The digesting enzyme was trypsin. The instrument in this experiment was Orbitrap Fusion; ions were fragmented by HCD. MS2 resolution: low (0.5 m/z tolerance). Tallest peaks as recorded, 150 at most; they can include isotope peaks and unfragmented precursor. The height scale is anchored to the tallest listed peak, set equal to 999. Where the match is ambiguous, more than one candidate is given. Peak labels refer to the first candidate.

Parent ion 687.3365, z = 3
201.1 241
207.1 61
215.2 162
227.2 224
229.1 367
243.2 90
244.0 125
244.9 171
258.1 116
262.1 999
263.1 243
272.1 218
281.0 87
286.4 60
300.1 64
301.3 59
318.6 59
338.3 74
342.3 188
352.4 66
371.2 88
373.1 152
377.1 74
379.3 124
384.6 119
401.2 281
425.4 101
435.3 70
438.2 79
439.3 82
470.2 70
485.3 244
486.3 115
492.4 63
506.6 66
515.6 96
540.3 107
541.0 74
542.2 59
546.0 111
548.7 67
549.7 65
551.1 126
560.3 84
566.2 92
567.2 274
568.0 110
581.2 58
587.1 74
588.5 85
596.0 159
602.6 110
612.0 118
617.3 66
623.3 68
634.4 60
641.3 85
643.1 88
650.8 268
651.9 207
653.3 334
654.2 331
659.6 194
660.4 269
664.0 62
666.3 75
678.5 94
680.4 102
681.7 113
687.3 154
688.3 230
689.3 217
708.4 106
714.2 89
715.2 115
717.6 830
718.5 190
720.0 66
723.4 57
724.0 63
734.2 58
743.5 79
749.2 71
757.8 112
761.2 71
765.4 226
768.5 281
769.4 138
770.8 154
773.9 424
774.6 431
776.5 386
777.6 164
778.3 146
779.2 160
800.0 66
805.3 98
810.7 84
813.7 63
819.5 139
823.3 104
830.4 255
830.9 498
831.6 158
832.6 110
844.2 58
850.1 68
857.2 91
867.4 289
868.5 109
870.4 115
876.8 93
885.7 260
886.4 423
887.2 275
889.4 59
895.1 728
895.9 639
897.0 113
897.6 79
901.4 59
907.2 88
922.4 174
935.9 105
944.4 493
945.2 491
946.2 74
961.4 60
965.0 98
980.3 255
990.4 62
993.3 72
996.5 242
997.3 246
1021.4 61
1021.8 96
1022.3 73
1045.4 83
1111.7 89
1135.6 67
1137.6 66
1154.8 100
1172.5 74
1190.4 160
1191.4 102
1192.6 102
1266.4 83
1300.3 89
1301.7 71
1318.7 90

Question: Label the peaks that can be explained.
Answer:
- y2 +SR, 262.1
- y3 +D, 377.1
- y4 +Y, 540.3
- y5 +I, 653.3
- y7 +VD, 867.4
- y8 +E, 996.5
- y9^2+ +H, 567.2
- y10 +G, 1190.4
- y10^2+, 596.0
- y12^2+ +DQ, 717.6
- y13^2+ +L, 773.9
- y14^2+ +L, 830.4
- y15^2+ +E, 895.1
- y16^2+ +V, 944.4
- b3 +TAV, 272.1
- b4 +E, 401.2
- b8, 870.4
- y10-H2O, 1172.5
- y7 iso1, 868.5
- y10 iso1, 1191.4

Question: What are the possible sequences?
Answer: TAVELLDQGHEVDIYDSR
Match probability: 99%
Close rivals: none in contention